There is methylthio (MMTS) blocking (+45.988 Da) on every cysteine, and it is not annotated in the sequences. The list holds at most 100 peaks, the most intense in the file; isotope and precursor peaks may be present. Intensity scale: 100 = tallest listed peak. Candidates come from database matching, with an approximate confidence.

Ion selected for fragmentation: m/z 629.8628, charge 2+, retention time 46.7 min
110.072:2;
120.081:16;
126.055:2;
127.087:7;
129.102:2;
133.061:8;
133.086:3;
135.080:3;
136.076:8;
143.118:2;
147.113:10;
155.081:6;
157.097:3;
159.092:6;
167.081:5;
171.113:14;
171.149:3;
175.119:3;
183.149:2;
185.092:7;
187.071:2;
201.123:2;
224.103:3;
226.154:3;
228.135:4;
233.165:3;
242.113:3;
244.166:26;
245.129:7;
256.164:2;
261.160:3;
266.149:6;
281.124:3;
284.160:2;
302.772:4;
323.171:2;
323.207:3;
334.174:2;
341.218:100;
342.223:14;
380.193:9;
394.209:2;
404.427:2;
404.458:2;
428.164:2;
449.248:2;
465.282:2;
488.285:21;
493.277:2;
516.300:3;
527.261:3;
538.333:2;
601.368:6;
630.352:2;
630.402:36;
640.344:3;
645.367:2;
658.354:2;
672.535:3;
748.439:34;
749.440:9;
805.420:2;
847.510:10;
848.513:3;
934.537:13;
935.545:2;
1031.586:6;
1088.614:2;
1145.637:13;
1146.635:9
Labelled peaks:
- 147.113: y1+
- 244.166: y2+
- 341.218: y3+
- 488.285: y4+
- 601.368: y5+
- 748.439: y6+
- 847.510: y7+
- 934.537: y8+
- 1031.586: y9+
- 516.300: y9++
- 1088.614: y10+
- 1145.637: y11+
- 171.113: b2+
- 228.135: b3+
- 658.354: b7+
- 129.102: y1-H2O+
- 226.154: y2-H2O+
- 323.207: y3-H2O+
- 394.209: b5-H2O+
- 493.277: b6-H2O+
- 640.344: b7-H2O+
- 143.118: a2+
- 127.087: int(GP-CO)
- 155.081: int(GP)
- 157.097: int(PS-CO)
- 167.081: int(PS-H2O)
- 185.092: int(PS)
- 224.103: int(GPS-H2O)
- 233.165: int(FI-CO)
- 242.113: int(GPS)
- 245.129: int(FP)
- 261.160: int(FI)
- 266.149: int(PSV-H2O)
- 284.160: int(PSV)
- 334.174: int(SVF)
- 120.081: immonium F
- 342.223: y3+ 13C
- 749.440: y6+ 13C
- 848.513: y7+ 13C
- 935.545: y8+ 13C
- 1146.635: y11+ 13C
Assignment: LGGPSVFIFPPK
Estimated confidence: about even
Other candidates: LGGPSVFLFPPK - about even
Measured neutral mass: 1257.711 Da

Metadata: The study's record names Caenorhabditis elegans and Homo sapiens. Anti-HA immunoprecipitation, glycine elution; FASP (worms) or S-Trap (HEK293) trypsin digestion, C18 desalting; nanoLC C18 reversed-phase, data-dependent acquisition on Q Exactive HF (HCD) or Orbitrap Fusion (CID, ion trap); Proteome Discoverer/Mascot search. Conditions of this sample: strain: HEK293; material: cells; genotype: HA::AdipoR2 stable expression; extract: anti-HA immunoprecipitate; method: Q Exactive HF, HCD. For digestion, trypsin was used. Peptides were fragmented with HCD.